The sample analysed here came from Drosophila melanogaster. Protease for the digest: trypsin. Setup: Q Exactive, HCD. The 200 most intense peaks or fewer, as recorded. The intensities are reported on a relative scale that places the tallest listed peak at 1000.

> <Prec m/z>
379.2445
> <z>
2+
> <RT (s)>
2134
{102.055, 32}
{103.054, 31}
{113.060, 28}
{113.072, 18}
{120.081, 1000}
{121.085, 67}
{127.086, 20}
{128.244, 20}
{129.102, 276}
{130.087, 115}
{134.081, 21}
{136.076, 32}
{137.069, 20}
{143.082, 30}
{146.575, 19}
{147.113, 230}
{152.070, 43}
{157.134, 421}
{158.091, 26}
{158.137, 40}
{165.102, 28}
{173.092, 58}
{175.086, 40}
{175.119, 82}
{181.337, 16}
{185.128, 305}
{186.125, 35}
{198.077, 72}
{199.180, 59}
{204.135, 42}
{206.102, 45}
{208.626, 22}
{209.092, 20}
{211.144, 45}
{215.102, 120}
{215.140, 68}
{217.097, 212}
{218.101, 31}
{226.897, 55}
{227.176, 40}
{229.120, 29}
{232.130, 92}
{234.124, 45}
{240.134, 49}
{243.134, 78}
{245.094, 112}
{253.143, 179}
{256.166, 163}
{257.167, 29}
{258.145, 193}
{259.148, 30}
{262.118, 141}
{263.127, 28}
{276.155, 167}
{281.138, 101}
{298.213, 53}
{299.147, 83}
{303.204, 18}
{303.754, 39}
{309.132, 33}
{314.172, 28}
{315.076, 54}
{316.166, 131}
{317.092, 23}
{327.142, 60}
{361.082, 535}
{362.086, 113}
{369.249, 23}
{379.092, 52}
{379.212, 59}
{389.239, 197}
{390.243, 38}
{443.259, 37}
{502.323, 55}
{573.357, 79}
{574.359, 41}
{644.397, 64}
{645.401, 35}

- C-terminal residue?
  That is lysine (K).

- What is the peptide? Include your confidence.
  LAAILEK
How sure: very high
Alternative assignments: none found

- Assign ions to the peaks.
  Imm-E = 102.055, y1-18 = 129.102, y1-17 = 130.087, y1 = 147.113, a2 = 157.134, a2 M+1 = 158.137, b2 = 185.128, b3 = 256.166, b3 M+1 = 257.167, y2-18 = 258.145, y2-18 M+1 = 259.148, y2 = 276.155, internal-AIL = 298.213, b4 = 369.249, y3 = 389.239, y3 M+1 = 390.243, y4 = 502.323, y5 = 573.357, y5 M+1 = 574.359, y6 = 644.397, y6 M+1 = 645.401

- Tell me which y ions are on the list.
  y1, y2, y3, y4, y5 and y6.

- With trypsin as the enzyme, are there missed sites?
  None.

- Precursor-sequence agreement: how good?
  Expected m/z 379.2445; deviation -0.1 ppm.

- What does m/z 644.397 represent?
  Assignment for m/z 644.397: y6, i.e. the last 6 residues (AAILEK), charge 1+.